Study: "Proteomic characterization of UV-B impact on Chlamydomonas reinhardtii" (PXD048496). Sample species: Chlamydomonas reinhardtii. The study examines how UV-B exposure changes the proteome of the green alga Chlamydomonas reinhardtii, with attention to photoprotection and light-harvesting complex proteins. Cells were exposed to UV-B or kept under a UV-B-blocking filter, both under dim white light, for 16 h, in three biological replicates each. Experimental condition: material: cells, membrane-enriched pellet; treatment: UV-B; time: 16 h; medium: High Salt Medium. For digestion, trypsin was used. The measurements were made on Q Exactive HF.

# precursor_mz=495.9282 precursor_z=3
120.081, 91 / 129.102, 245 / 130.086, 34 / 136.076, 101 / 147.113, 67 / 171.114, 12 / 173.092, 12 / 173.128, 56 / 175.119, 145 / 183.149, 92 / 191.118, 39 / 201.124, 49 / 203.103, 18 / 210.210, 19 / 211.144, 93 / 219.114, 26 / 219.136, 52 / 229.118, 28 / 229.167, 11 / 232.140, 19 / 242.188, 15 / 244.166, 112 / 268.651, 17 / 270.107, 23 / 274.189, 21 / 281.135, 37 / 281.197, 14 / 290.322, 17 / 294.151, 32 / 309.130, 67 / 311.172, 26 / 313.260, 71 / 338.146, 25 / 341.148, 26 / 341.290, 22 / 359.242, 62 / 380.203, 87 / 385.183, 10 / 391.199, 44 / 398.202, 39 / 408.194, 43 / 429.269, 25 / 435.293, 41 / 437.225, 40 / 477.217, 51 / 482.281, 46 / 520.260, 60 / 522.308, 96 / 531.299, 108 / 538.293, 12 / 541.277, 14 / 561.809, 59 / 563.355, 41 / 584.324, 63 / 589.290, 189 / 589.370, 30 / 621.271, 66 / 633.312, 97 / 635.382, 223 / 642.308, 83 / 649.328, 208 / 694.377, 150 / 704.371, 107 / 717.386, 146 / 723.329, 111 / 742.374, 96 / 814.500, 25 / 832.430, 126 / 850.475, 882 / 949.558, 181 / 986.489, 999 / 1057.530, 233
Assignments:
y1 147.113
y7 589.290
y8 717.386
y9 832.430
y11 986.489
y12 1057.530
b2 219.114
y1-H2O 129.102
y1-NH3 130.086
y2-NH3 201.124
y9-NH3²⁺ 408.194
y12-H2O²⁺ 520.260
b5-H2O 482.281
a2 191.118
internal-PGD 270.107
internal-APGD 341.148
internal-PGDK 398.202
F immonium 120.081
Candidate: FAPLAPGDKGAGGEAK
Match confidence: probable
Formula: C66H104N18O21; Monoisotopic mass: 1484.7623 Da; Error: +0.3 ppm; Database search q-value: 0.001; Protein match: K Homology domain-containing protein (CHLRE_12g549700v5, A0A2K3D694); Location: 35-50; Taxon: Chlamydomonas reinhardtii; Measured neutral mass: 1484.763 Da; Residues whose order the peaks leave open: F1-A2, P3-L4, P6-G7, G10-A15